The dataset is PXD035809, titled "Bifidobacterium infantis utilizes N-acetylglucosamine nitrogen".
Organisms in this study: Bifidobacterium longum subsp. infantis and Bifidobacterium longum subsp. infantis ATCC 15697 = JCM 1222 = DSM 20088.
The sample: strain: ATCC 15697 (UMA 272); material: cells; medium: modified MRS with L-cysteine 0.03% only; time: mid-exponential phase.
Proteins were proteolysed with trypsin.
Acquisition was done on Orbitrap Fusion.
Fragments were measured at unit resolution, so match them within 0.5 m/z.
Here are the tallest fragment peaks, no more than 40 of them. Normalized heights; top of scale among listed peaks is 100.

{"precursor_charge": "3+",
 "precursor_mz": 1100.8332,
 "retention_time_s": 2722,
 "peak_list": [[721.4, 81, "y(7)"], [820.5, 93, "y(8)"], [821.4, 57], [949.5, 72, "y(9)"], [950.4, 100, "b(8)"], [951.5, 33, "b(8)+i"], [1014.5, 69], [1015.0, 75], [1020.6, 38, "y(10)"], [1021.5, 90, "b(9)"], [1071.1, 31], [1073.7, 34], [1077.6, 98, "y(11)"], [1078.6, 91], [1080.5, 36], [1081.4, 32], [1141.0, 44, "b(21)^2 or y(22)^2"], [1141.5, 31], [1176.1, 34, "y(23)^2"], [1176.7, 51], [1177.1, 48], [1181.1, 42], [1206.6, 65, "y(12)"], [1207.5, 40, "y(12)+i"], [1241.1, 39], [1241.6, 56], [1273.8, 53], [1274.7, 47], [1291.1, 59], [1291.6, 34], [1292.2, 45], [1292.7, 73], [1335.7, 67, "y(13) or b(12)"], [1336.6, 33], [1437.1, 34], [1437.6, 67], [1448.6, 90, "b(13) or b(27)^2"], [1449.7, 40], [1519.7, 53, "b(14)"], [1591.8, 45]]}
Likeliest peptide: TDDVDQFEAGQELAADLFEEGAEVDVTGTTK
Assignment confidence: 90%
Molecular formula: C140H214N34O58; Monoisotopic mass: 3299.4841 Da; Intensity explained: 45%; Protein: Large ribosomal subunit protein uL3 (rplC, B7GNE0); Position in protein: 87-117; Species: Bifidobacterium longum; Observed mass: 3299.478 Da; Stretches of unproven order: T1-E8, G10-A14, A15-E19, D25-K31